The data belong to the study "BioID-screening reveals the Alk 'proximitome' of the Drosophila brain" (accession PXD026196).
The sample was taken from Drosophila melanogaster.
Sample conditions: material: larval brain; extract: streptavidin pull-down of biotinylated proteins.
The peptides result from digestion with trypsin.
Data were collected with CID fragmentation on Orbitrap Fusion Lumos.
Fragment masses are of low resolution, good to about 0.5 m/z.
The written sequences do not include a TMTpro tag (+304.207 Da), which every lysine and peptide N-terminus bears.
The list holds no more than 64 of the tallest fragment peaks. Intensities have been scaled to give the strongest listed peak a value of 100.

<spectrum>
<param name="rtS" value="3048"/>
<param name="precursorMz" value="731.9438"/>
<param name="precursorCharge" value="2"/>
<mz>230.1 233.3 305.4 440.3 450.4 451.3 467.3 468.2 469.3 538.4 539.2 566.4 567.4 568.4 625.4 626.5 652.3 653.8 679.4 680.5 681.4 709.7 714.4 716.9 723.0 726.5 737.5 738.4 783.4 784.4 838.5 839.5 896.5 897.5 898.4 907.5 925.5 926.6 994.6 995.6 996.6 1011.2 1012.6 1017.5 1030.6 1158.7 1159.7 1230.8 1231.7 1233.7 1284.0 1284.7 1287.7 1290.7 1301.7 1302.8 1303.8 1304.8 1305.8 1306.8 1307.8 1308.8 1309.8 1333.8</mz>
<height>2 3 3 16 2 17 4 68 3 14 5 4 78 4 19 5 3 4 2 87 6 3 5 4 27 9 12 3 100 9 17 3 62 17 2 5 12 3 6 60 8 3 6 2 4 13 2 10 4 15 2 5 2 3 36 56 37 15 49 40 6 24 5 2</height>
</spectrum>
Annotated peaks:
451.3: y1
538.4: y2
625.4: y3
726.5: y4
783.4: y5
896.5: y6
995.6: y7
468.2: b1
567.4: b2
680.5: b3
737.5: b4
838.5: b5
925.5: b6
1012.6: b7
907.5: b6-H2O
994.6: b7-H2O
440.3: a1
723.0: p-H2O++
469.3: b1 M+1
539.2: y2 M+1
568.4: b2 M+1
626.5: y3 M+1
681.4: b3 M+1
738.4: b4 M+1
784.4: y5 M+1
839.5: b5 M+1
897.5: y6 M+1
926.6: b6 M+1
996.6: y7 M+1
Best match: YVIGTSSK
Probability correct: 99%
Other possibilities: -
Chemical formula: C54[13C]14H113N11[15N]4O19
Intensity explained: 64%
Protein match: Large ribosomal subunit protein eL6 (RpL6, Q9V9W3)
Position in protein: 163-170
Stretches of unproven order: none